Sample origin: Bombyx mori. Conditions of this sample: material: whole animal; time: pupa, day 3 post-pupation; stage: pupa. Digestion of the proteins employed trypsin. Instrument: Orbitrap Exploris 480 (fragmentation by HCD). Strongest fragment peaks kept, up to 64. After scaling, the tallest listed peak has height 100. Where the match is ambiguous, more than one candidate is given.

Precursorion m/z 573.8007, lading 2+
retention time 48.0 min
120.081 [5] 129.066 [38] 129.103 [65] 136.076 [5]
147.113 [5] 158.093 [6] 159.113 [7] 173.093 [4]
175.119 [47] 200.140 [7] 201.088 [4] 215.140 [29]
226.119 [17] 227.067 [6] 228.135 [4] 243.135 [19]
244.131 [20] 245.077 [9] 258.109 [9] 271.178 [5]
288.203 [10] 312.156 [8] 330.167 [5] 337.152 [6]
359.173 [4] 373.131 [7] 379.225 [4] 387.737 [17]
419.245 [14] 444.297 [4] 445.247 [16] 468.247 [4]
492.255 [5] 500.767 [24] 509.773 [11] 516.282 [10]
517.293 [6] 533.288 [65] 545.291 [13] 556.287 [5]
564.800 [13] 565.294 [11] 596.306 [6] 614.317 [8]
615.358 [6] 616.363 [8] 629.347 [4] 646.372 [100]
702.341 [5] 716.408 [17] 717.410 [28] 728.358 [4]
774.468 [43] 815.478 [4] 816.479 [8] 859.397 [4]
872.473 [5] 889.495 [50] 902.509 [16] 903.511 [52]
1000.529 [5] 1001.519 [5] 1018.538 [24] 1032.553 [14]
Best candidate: GAEDKLNMIR (very high)
Mods: none
Calculated monoisotopic mass: 1145.5863 Da
Bond coverage: 9 of 9
Protein: 14-3-3 protein epsilon (778465, Q1HPT4)
Position in protein: 77-86
Taxon: Bombyx mori
Order taken from the database: none
Peak assignments:
120.081 [5] [none] 129.066 [38] [b2] 129.103 [65] [none] 136.076 [5] [none]
147.113 [5] [none] 158.093 [6] [y1-NH3] 159.113 [7] [none] 173.093 [4] [internal AE-CO]
175.119 [47] [y1] 200.140 [7] [internal LN-CO] 201.088 [4] [internal AE] 215.140 [29] [none]
226.119 [17] [none] 227.067 [6] [internal ED-H2O] 228.135 [4] [internal LN] 243.135 [19] [none]
244.131 [20] [internal DK] 245.077 [9] [internal ED] 258.109 [9] [b3] 271.178 [5] [y2-NH3]
288.203 [10] [y2] 312.156 [8] [none] 330.167 [5] [none] 337.152 [6] [none]
359.173 [4] [internal LNM] 373.131 [7] [none] 379.225 [4] [y6-NH3 2+] 387.737 [17] [y6 2+]
419.245 [14] [y3] 444.297 [4] [none] 445.247 [16] [y7 2+] 468.247 [4] [none]
492.255 [5] [none] 500.767 [24] [y8-H2O 2+] 509.773 [11] [y8 2+] 516.282 [10] [none]
517.293 [6] [none] 533.288 [65] [y4] 545.291 [13] [y9 2+] 556.287 [5] [none]
564.800 [13] [precursor-H2O 2+] 565.294 [11] [precursor-NH3 2+] 596.306 [6] [b6-H2O] 614.317 [8] [b6]
615.358 [6] [none] 616.363 [8] [none] 629.347 [4] [y5-NH3] 646.372 [100] [y5]
702.341 [5] [none] 716.408 [17] [none] 717.410 [28] [none] 728.358 [4] [b7]
774.468 [43] [y6] 815.478 [4] [none] 816.479 [8] [none] 859.397 [4] [b8]
872.473 [5] [y7-NH3] 889.495 [50] [y7] 902.509 [16] [none] 903.511 [52] [none]
1000.529 [5] [y8-H2O] 1001.519 [5] [y8-NH3] 1018.538 [24] [y8] 1032.553 [14] [none]